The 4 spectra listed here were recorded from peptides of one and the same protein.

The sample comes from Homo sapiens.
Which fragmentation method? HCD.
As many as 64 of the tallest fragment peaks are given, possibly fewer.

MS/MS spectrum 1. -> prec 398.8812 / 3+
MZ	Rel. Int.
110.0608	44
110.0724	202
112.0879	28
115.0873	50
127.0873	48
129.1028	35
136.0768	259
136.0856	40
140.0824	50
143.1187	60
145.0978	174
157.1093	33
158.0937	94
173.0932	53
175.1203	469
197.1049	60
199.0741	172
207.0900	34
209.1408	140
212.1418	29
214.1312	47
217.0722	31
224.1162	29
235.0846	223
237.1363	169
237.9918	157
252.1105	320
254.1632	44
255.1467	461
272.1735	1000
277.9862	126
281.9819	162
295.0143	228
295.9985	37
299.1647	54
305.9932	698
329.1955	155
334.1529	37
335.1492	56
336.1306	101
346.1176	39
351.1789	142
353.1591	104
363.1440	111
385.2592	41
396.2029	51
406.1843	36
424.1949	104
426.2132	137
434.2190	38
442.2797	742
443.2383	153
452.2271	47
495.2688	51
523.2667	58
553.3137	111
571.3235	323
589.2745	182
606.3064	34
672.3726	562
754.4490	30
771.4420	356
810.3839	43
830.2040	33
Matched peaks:
| m/z | ion |
|---|---|
| 110.0724 | Imm-H |
| 112.0879 | Imm-R-NH3 |
| 145.0978 | a(2)+ |
| 157.1093 | y(1)-H2O+ |
| 158.0937 | y(1)-NH3+ |
| 173.0932 | b(2)+ |
| 175.1203 | y(1)+ |
| 209.1408 | internal-HV-CO |
| 224.1162 | internal-NH-CO |
| 237.1363 | internal-HV |
| 252.1105 | internal-NH |
| 254.1632 | y(2)-H2O+ |
| 255.1467 | y(2)-NH3+ |
| 272.1735 | y(2)+ |
| 335.1492 | internal-TNH-H2O |
| 351.1789 | internal-NHV |
| 353.1591 | internal-TNH |
| 385.2592 | y(3)+ |
| 396.2029 | a(4)+ |
| 406.1843 | b(4)-H2O+ |
| 424.1949 | b(4)+ |
| 442.2797 | y(4)+ |
| 452.2271 | internal-TNHV |
| 495.2688 | a(5)+ |
| 523.2667 | b(5)+ |
| 553.3137 | y(5)-H2O+ |
| 571.3235 | y(5)+ |
| 606.3064 | b(6)-H2O+ |
| 672.3726 | y(6)+ |
| 771.4420 | y(7)+ |
| 810.3839 | b(8)+ |
Proposed peptide: ATNHVTEGIPR - firm

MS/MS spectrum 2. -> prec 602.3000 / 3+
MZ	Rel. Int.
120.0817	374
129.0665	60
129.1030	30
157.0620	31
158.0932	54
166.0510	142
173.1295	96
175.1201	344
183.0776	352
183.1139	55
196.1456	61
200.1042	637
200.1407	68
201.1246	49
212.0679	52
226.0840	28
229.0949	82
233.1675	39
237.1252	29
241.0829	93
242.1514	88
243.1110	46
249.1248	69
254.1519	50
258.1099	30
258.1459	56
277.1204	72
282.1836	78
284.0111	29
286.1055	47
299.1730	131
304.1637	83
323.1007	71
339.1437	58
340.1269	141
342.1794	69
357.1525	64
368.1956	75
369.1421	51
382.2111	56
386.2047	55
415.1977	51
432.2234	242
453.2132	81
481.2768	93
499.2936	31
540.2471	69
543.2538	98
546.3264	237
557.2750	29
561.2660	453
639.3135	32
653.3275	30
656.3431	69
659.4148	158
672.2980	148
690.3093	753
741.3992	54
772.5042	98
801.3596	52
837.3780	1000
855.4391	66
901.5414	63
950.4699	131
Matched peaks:
| m/z | ion |
|---|---|
| 120.0817 | Imm-F |
| 158.0932 | y(1)-NH3+ |
| 173.1295 | internal-SI-CO |
| 175.1201 | y(1)+ |
| 183.0776 | b(2)-NH3+ |
| 183.1139 | internal-SI-H2O |
| 200.1042 | b(2)+ |
| 201.1246 | internal-SI |
| 229.0949 | internal-NN |
| 242.1514 | internal-IQ |
| 243.1110 | internal-QN |
| 249.1248 | internal-FE-CO |
| 258.1099 | internal-EQ |
| 277.1204 | internal-FE |
| 299.1730 | b(3)+ |
| 304.1637 | y(2)+ |
| 342.1794 | internal-NNL |
| 357.1525 | internal-QNN |
| 368.1956 | b(4)-H2O+ |
| 386.2047 | b(4)+ |
| 415.1977 | y(3)-NH3+ |
| 432.2234 | y(3)+ |
| 481.2768 | b(5)-H2O+ |
| 499.2936 | b(5)+ |
| 543.2538 | y(4)-H2O+ |
| 561.2660 | y(4)+ |
| 672.2980 | y(5)-H2O+ |
| 690.3093 | y(5)+ |
| 741.3992 | b(7)+ |
| 837.3780 | y(6)+ |
| 855.4391 | b(8)+ |
| 950.4699 | y(7)+ |
Proposed peptide: AQVSIQNNLFEEQER - firm

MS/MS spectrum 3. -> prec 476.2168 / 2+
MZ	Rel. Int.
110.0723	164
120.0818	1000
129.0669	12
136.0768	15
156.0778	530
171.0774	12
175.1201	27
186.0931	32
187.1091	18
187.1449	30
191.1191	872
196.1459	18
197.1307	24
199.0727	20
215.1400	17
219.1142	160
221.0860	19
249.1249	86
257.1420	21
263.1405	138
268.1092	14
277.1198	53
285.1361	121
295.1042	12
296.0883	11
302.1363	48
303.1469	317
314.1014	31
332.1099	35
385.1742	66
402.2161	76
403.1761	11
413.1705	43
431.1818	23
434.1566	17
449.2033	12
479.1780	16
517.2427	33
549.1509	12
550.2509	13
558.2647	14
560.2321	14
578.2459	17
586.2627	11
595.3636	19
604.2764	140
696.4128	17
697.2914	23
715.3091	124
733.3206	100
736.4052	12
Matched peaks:
| m/z | ion |
|---|---|
| 110.0723 | Imm-H |
| 120.0818 | Imm-F |
| 156.0778 | y(1)+ |
| 191.1191 | a(2)+ |
| 219.1142 | b(2)+ |
| 249.1249 | internal-FE-CO |
| 277.1198 | internal-FE |
| 285.1361 | y(2)-H2O+ |
| 302.1363 | internal-SDV |
| 303.1469 | y(2)+ |
| 314.1014 | internal-ESD-H2O |
| 332.1099 | internal-ESD |
| 402.2161 | y(3)+ |
| 431.1818 | internal-ESDV |
| 449.2033 | internal-SDVF |
| 479.1780 | internal-FESD |
| 517.2427 | y(4)+ |
| 586.2627 | y(5)-H2O+ |
| 604.2764 | y(5)+ |
| 715.3091 | y(6)-H2O+ |
| 733.3206 | y(6)+ |
Proposed peptide: AFESDVFH - firm

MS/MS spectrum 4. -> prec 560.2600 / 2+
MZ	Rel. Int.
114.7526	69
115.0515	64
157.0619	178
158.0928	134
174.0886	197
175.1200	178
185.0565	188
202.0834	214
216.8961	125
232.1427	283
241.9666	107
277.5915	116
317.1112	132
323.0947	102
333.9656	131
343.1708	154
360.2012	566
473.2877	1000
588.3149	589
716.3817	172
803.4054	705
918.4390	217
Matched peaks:
| m/z | ion |
|---|---|
| 158.0928 | y(1)-NH3+ |
| 174.0886 | a(2)+ |
| 175.1200 | y(1)+ |
| 185.0565 | b(2)-NH3+ |
| 202.0834 | b(2)+ |
| 232.1427 | y(2)+ |
| 317.1112 | b(3)+ |
| 343.1708 | y(3)-NH3+ |
| 360.2012 | y(3)+ |
| 473.2877 | y(4)+ |
| 588.3149 | y(5)+ |
| 716.3817 | y(6)+ |
| 803.4054 | y(7)+ |
| 918.4390 | y(8)+ |
Proposed peptide: NSDSQDIQGR - firm

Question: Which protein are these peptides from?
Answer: TRAF-type zinc finger domain-containing protein 1 (TRAFD1, O14545).

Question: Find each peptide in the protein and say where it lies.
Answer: AFESDVFH (188-195), AQVSIQNNLFEEQER (206-220), ATNHVTEGIPR (396-406), NSDSQDIQGR (488-497).

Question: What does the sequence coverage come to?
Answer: Coverage: 44 of 582 residues, 8%.